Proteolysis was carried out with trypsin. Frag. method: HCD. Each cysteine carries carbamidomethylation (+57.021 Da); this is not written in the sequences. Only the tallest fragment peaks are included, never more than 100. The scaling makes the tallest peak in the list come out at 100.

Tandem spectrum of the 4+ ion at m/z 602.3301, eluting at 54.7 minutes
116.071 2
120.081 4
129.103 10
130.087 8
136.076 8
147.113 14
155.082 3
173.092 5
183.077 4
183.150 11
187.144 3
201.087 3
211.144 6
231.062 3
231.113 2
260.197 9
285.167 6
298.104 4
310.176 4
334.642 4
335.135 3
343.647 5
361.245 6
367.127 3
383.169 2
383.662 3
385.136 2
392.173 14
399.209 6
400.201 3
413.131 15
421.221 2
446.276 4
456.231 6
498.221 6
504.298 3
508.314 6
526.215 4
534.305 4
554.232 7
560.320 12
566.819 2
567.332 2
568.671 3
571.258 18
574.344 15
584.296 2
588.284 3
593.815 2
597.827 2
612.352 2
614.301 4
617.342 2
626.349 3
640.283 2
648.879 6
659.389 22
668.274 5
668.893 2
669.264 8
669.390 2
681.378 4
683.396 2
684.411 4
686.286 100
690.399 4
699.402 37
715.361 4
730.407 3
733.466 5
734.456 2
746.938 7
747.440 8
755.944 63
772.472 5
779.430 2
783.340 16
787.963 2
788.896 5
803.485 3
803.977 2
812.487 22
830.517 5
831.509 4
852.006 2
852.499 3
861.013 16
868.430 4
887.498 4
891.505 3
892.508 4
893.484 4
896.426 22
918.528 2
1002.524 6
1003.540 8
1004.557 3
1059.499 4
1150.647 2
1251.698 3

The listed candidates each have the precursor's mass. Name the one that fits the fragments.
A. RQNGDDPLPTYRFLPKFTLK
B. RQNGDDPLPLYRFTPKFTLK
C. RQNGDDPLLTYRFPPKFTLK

Selected: C, RQNGDDPLLTYRFPPKFTLK. Series b and y, matched ions: 21 for A, 21 for B and 26 for C.

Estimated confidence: 0.99
Marked peaks: 686.286 = b6 | 755.944 = y12++ | 699.402 = y11++ | 896.426 = b8 | 812.487 = y13++ | 571.258 = b5 | 783.340 = b7 | 861.013 = y14++ | 574.344 = y14+++ | 147.113 = y1 | 392.173 = b7++ | 183.150 = PL-CO internal | 129.103 = y1-H2O | 260.197 = y2 | 747.440 = y12-H2O++ M+1 | 669.264 = b6-NH3 | 136.076 = imm. Y | 130.087 = y1-NH3 | 554.232 = b5-NH3 | 746.938 = y12-H2O++ | 211.144 = PL internal | 361.245 = y3 | 399.209 = b3 | 508.314 = y4 | 456.231 = b4 | 285.167 = b2 | 648.879 = y10++ | 343.647 = b6++ | 733.466 = y6 | 668.274 = b6-H2O | 788.896 = b13++ | 830.517 = y7 | 120.081 = imm. F | 868.430 = a8 | 684.411 = PPKFTL internal | 534.305 = LTYR internal | 690.399 = y11-H2O++ | 334.642 = b6-H2O++ | 715.361 = b12++ | 1004.557 = y17++ | 231.062 = DD internal | 383.662 = b7-NH3++ | 504.298 = y12+++ | 852.499 = y14-NH3++ | 335.135 = b6-NH3++ | 803.485 = y13-H2O++ | 385.136 = GDDP internal | 803.977 = y13-NH3++ | 421.221 = TYR internal | 852.006 = y14-H2O++ | 918.528 = y15++ | 383.169 = b7-H2O++ | 597.827 = precursor-H2O++++